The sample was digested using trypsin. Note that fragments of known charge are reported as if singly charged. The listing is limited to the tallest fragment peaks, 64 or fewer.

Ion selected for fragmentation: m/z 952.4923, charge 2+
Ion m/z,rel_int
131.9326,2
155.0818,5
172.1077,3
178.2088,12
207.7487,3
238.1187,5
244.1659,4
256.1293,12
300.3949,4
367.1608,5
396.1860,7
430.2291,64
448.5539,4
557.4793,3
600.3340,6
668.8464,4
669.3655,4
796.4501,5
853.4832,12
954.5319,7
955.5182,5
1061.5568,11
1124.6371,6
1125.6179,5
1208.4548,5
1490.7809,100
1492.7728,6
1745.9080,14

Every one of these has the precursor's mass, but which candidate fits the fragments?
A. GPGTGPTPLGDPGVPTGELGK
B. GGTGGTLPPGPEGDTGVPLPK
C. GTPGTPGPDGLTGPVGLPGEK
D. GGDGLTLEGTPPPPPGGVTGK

Chosen: C (GTPGTPGPDGLTGPVGLPGEK). Counting the matched b and y ions gives 3 for A, 1 for B, 10 for C and 0 for D.

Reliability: 99%
Identified fragments:
* 155.08 = internal-PG
* 238.12 = b3-18
* 256.13 = b3
* 367.16 = internal-PGPD
* 396.19 = b5-18
* 430.23 = y4
* 600.33 = y6
* 668.85 = y14^2+
* 796.45 = y8
* 853.48 = y9
* 954.53 = y10
* 1124.64 = y12
* 1490.78 = y16
* 1745.91 = y19